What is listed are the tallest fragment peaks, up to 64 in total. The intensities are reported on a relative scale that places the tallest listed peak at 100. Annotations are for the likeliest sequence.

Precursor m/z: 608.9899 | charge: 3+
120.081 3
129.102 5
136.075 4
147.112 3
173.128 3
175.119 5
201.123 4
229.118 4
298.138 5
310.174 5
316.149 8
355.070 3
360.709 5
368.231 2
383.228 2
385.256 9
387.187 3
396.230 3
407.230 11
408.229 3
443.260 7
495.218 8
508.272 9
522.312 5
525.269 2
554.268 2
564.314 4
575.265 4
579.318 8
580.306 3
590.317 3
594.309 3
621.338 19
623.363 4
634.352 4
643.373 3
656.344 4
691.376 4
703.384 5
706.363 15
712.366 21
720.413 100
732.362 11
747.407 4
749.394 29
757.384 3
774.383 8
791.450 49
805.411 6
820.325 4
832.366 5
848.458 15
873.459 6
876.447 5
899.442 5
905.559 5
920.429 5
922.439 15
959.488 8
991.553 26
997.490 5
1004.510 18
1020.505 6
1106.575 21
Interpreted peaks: y1 +R at 175.119; y4 +FLE at 564.314; y5 +G at 621.338; y6 +Q at 749.394; y7 +V at 848.458; b6 at 691.376; b7 +N at 805.411; b8 +A at 876.447; y6-NH3 at 732.362; b9-H2O at 959.488; b11-NH3²⁺ at 594.309; immonium F at 120.081; immonium Y at 136.075
Likeliest peptide: KAQVYTNATVQGFLER - near certain, 99%
PTMs: none
Chemical formula: C81H129N23O25
Monoisotopic mass: 1823.9530 Da
Explained intensity: 20%
Bond coverage: 8 of 15
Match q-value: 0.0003
From protein: Protein kinase domain-containing protein (PPAR00522_LOCUS12280, A0A7S0YHC5)
Residues: 10-25
Measured neutral mass: 1823.948 Da
Order not fixed by the main ion series: K1-T6, F13-E15

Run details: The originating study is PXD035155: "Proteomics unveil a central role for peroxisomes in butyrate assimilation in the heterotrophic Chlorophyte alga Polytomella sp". The biological material was derived from Polytomella sp. SAG 198.80. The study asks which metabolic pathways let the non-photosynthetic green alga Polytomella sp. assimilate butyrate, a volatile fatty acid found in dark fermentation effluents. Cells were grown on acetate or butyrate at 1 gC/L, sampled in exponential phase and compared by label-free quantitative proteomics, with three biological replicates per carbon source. The sample: strain: SAG 198.80; material: cells; medium: HBP medium with butyrate (1 gC/L); time: exponential growth phase. The digesting enzyme was trypsin. Measurements were performed with Q Exactive HF as the instrument.